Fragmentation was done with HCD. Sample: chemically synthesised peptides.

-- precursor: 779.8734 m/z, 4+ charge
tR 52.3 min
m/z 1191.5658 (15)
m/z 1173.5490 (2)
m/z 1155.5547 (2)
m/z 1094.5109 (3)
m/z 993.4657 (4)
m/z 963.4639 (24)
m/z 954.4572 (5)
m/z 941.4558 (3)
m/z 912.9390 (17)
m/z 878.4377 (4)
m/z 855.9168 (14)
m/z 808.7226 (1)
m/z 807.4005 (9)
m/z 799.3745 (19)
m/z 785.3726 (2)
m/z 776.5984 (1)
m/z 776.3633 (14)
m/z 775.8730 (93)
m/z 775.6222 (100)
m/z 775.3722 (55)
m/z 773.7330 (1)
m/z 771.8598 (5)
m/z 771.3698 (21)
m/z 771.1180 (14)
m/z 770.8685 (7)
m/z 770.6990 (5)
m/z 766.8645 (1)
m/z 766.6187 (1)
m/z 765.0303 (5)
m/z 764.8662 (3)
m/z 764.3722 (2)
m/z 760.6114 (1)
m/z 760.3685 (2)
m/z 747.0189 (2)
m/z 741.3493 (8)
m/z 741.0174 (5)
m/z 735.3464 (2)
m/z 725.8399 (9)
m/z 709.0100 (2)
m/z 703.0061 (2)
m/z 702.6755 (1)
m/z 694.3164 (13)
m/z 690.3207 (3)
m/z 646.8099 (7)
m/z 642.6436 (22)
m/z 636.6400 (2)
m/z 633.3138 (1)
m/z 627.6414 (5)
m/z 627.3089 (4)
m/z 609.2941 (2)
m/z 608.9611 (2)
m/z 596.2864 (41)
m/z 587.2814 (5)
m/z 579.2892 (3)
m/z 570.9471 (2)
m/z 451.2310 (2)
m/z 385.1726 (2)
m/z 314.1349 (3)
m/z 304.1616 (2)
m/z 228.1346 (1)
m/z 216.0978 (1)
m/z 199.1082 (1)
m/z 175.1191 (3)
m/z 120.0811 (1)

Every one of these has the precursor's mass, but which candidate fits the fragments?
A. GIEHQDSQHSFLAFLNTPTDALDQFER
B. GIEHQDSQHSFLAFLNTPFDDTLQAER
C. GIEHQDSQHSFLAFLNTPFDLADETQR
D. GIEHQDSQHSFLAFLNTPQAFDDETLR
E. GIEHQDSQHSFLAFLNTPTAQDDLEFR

The answer is A. b and y ions that find a matching peak: 25 for A, 16 for B, 15 for C, 17 for D and 17 for E.

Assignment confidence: 0.99
Annotated peaks: 175.1191 y1; 304.1616 y2; 451.2310 y3; 579.2892 y4; 694.3164 y5; 807.4005 y6; 878.4377 y7; 993.4657 y8; 1094.5109 y9; 1191.5658 y10; 596.2864 y10^2+; 646.8099 y11^2+; 760.3685 y13^2+; 690.3207 b12^2+; 725.8399 b13^2+; 799.3745 b14^2+; 855.9168 b15^2+; 570.9471 b15^3+; 912.9390 b16^2+; 608.9611 b16^3+; 963.4639 b17^2+; 642.6436 b17^3+; 747.0189 b20^3+; 1155.5547 b21^2+; 770.6990 b21^3+; 1173.5490 y10-18; 587.2814 y10-18^2+; 954.4572 b17-18^2+; 775.3722 prec-18^4+; 775.6222 prec-17^4+; 199.1082 internal-TP; 216.0978 internal-SQ; 228.1346 internal-LN; 314.1349 internal-PTD; 385.1726 internal-PTDA; 120.0811 Imm-F; 609.2941 b16^3+ 13C; 775.8730 prec-17^4+ 13C